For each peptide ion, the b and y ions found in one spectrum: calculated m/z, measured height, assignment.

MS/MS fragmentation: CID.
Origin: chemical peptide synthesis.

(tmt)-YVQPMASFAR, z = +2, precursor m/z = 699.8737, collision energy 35
(246.156, 0.020) y2
(393.234, 0.510) b1
(480.257, 0.080) y4
(492.302, 0.400) b2
(551.294, 0.070) y5
(620.361, 0.880) b3
(682.334, 0.210) y6
(717.413, 0.020) b4
(779.387, 0.810) y7
(848.454, 0.140) b5
(907.445, 0.580) y8
(919.491, 0.210) b6
(1006.523, 1.000) b7
(1153.591, 0.100) b8
(1224.628, 0.250) b9

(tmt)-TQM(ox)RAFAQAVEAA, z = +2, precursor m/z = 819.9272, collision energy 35
(590.311, 0.111) b8²⁺
(625.829, 0.222) b9²⁺
(675.364, 0.389) b10²⁺
(739.885, 1.000) b11²⁺
(775.403, 0.611) b12²⁺

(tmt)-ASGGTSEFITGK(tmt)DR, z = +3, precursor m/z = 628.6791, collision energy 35
(301.207, 0.040) b1
(352.716, 0.010) y4²⁺
(388.239, 0.020) b2
(403.240, 0.030) y5²⁺
(445.261, 0.020) b3
(459.782, 0.020) y6²⁺
(502.282, 0.030) b4
(533.316, 0.360) y7²⁺
(597.838, 0.010) y8²⁺
(603.330, 0.050) b5
(641.354, 0.010) y9²⁺
(647.404, 0.010) y3
(690.362, 0.040) b6
(691.878, 0.020) y10²⁺
(704.425, 0.050) y4
(720.388, 0.030) y11²⁺
(748.899, 0.060) y12²⁺
(792.415, 0.220) y13²⁺
(797.946, 0.040) b12²⁺
(805.473, 0.100) y5
(819.405, 0.270) b7
(855.459, 1.000) b13²⁺
(918.557, 0.030) y6
(966.473, 0.110) b8
(1065.625, 0.020) y7
(1079.557, 0.020) b9

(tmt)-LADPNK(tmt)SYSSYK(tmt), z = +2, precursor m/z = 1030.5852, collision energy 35
(343.254, 0.020) b1
(376.276, 0.030) y1
(414.291, 0.030) b2
(529.318, 0.330) b3
(539.339, 0.020) y2
(626.371, 0.020) y3
(660.882, 0.030) y7²⁺
(713.403, 0.030) y4
(761.419, 0.030) b10²⁺
(766.430, 1.000) y9²⁺
(823.943, 0.050) y10²⁺
(842.951, 0.020) b11²⁺
(859.462, 0.050) y11²⁺
(876.466, 0.030) y5
(963.498, 0.050) y6
(1097.672, 0.010) b6
(1184.704, 0.010) b7
(1320.756, 0.010) y7
(1347.767, 0.010) b8
(1531.852, 0.400) y9
(1646.879, 0.020) y10
(1684.895, 0.010) b11
(1717.916, 0.020) y11

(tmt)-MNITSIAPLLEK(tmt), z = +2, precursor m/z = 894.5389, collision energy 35
(361.211, 0.110) b1
(376.276, 0.210) y1
(475.254, 0.310) b2
(505.318, 0.150) y2
(506.834, 0.010) y7²⁺
(588.338, 0.210) b3
(618.402, 0.180) y3
(689.385, 0.190) b4
(731.486, 0.060) y4
(776.417, 0.440) b5
(828.539, 1.000) y5
(899.576, 0.210) y6
(960.539, 0.730) b7
(1012.660, 0.190) y7
(1057.591, 0.020) b8
(1099.692, 0.280) y8
(1170.675, 0.080) b9
(1200.740, 0.450) y9
(1283.760, 0.080) b10
(1313.824, 0.080) y10
(1412.802, 0.140) b11
(1427.867, 0.150) y11